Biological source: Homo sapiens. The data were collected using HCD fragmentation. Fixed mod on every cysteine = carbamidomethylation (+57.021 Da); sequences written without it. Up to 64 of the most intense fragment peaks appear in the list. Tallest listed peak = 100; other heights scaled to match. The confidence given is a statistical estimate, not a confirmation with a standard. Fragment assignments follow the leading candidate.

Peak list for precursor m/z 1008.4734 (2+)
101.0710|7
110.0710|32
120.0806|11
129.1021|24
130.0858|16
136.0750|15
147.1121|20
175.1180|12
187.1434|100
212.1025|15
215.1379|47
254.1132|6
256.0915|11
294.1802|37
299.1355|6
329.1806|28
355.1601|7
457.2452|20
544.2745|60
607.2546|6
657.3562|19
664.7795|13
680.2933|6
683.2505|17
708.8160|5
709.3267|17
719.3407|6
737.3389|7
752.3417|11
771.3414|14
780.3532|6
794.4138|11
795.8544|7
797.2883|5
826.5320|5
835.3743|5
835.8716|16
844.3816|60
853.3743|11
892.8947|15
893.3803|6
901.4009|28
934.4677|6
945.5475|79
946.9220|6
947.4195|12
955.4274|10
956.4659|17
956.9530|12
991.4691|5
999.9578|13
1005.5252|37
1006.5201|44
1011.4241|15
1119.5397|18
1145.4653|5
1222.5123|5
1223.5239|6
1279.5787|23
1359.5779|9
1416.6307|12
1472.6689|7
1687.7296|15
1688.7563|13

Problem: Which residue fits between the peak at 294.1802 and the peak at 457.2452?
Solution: A difference of 163.0650 is observed; it matches tyrosine (Y), residue mass 163.0633.

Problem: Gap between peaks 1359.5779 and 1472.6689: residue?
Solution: Observed difference: 113.0910. Matching residue: leucine or isoleucine (L/I). Residue mass: 113.0841.

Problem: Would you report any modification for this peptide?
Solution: The answer is no.

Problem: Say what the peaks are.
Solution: 147.1121 -> y1; 294.1802 -> y2; 457.2452 -> y3; 544.2745 -> y4; 657.3562 -> y5; 794.4138 -> y6; 1119.5397 -> y9; 1279.5787 -> y10; 1416.6307 -> y11; 708.8160 -> y11^2; 752.3417 -> y12^2; 795.8544 -> y13^2; 844.3816 -> y14^2; 901.4009 -> y15^2; 215.1379 -> b2; 329.1806 -> b3; 1011.4241 -> b9; 1222.5123 -> b11; 1359.5779 -> b12; 680.2933 -> b12^2; 1472.6689 -> b13; 780.3532 -> b14^2; 129.1021 -> y1-H2O; 130.0858 -> y1-NH3; 835.3743 -> y14-H2O^2; 835.8716 -> y14-NH3^2; 892.8947 -> y15-NH3^2; 719.3407 -> b7-H2O; 771.3414 -> b14-H2O^2; 853.3743 -> b15-NH3^2; 187.1434 -> a2; 999.9578 -> precursor-NH3^2; 212.1025 -> internal NP; 299.1355 -> internal NPS; 683.2505 -> internal PSSHCN; 110.0710 -> imm H; 120.0806 -> imm F; 136.0750 -> imm Y; 1223.5239 -> b11 isotope

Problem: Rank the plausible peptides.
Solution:
- TINPSSHCNPNHLSYFK | confident

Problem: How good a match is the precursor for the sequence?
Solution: That is an error of +0.2 ppm, since the calculated m/z is 1008.4732.

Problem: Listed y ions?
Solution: y1, y2, y3, y4, y5, y6, y9, y10, y11, y12, y13, y14 and y15.

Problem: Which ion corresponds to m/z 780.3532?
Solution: m/z 780.3532 is b14^2: the first 14 residues (TINPSSHCNPNHLS), charge 2+.

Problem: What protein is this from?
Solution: E3 ubiquitin-protein ligase HUWE1 (HUWE1, Q7Z6Z7), residues 4092 to 4108.